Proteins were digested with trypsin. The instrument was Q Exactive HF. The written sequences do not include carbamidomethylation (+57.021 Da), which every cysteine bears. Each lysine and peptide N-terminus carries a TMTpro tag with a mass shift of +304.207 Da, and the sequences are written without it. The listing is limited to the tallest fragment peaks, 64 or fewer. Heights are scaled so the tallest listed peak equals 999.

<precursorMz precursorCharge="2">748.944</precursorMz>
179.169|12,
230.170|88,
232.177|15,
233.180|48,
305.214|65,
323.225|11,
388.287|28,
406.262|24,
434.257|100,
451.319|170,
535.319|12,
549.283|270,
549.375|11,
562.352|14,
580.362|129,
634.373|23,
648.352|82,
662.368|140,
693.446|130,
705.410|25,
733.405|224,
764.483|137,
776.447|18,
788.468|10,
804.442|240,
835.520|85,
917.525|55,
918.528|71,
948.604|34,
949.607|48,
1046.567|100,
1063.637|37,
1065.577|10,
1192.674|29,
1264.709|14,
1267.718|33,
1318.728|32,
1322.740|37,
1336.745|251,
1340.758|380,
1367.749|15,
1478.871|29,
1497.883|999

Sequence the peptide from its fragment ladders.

The precursor is at m/z 748.944, its charge is 2+, and its neutral mass is 1495.873 Da.

y fragments, read from the C-terminus, starting with one water and one proton (19.018):
y1 451.319: +432.301 = K(+304.21)
y2 580.362: +129.043 = E
y3 693.446: +113.084 = L/I
y4 764.483: +71.037 = A
y5 835.520: +71.037 = A
y6 948.604: +113.084 = L/I
y7 1063.637: +115.033 = D
What is left from the last y ion to MH+: 433.24 = E with the terminal +304.21

b ladder, read from the N-terminal end, beginning with a proton (1.007):
b1 434.257: +433.250 = E with the terminal +304.21
b2 549.283: +115.026 = D
b3 662.368: +113.085 = L/I
b4 733.405: +71.037 = A
b5 804.442: +71.037 = A
b6 917.525: +113.083 = L/I
b7 1046.567: +129.042 = E
Remainder from the last b ion to MH+ minus water: 432.30 = K(+304.21)

The match is the peptide EDLAALEK. Its calculated mass is 1495.874 Da. Telling L from I takes more than these masses.

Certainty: almost certain, 99%
Peak annotations: 305.214: intact tag; 406.262: a1; 434.257: b1; 451.319: y1; 549.283: b2; 562.352: y2-H2O; 580.362: y2; 634.373: a3; 662.368: b3; 693.446: y3; 705.410: a4; 733.405: b4; 764.483: y4; 776.447: a5; 804.442: b5; 835.520: y5; 917.525: b6; 948.604: y6; 1046.567: b7; 1063.637: y7